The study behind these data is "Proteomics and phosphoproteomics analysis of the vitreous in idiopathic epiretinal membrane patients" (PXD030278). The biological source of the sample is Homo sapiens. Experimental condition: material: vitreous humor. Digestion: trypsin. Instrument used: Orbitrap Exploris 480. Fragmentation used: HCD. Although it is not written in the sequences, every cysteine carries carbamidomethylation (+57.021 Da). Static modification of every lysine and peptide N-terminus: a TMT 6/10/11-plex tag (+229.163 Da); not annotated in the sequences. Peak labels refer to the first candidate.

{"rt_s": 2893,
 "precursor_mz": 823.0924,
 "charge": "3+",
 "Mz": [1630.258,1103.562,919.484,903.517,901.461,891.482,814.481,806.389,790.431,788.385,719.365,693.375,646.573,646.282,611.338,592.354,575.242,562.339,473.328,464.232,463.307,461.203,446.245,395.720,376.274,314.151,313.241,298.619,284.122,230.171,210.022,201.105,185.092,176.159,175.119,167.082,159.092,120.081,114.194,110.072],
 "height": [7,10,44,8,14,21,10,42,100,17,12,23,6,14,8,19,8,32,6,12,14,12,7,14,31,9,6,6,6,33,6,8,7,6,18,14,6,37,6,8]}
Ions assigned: 376.274 is y1, 562.339 is y3, 693.375 is y4, 790.431 is y5, 395.720 is y5²⁺, 903.517 is y6, 446.245 is b2, 719.365 is b4, 806.389 is b5, 919.484 is b6, 1103.562 is b8, 788.385 is b5-H2O, 901.461 is b6-H2O, 891.482 is a6, 167.082 is PS-H2O internal, 185.092 is PS internal, 461.203 is PSFE internal, 575.242 is PSFEN internal, 646.282 is PSFENA internal, 120.081 is imm(F), 230.171 is cleaved tag
Rank 1: TDCLSLPSFENAIPMGEK 99%
Modifications: only the fixed ones
Formula: C102[13C]8H177N23[15N]2O34S2
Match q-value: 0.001
Observed mass: 2466.255 Da
Order taken from the database: T1-D2, C3-L4, P7-S8, F9-A12, G16-E17